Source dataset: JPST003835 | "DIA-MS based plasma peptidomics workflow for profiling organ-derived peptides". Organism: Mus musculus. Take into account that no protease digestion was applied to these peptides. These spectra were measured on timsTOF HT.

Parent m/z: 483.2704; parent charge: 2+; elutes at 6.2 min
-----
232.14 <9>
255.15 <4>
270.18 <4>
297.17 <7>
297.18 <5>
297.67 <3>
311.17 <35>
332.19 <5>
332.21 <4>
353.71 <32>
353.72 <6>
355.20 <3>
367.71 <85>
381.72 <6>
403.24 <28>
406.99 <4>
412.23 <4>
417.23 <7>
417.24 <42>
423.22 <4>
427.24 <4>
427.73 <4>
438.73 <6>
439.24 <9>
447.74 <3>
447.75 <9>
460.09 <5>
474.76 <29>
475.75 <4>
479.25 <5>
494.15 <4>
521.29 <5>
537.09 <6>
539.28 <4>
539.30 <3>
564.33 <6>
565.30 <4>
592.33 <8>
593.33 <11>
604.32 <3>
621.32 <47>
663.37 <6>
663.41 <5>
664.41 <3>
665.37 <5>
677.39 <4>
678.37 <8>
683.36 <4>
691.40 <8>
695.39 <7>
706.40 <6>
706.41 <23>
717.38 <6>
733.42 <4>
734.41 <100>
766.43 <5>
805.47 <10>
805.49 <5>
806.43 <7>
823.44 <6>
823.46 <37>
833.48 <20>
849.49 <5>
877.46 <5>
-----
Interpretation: AAGARHGLVN
Estimated probability: 99%
Modifications: none; Elemental formula: C40H68N16O12; Theoretical neutral mass: 964.5203 Da; Precursor mass error: +6.2 ppm; Explained intensity: 65%; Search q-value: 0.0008; Protein: Sarcosine dehydrogenase, mitochondrial (Sardh, Q99LB7)
Labelled peaks:
  270.18 internal-GLV
  311.17 b7^2
  367.71 b8^2
  412.23 y8^2
  417.24 b9^2
  427.24 b5
  439.24 y9-NH3^2
  447.75 y9^2
  474.76 parent-NH3^2
  539.30 y5
  593.33 a7
  621.32 b7
  678.37 y6-NH3
  695.39 y6
  706.41 a8
  717.38 b8-NH3
  734.41 b8
  766.43 y7
  806.43 y8-NH3
  823.46 y8
  833.48 b9
  877.46 y9-NH3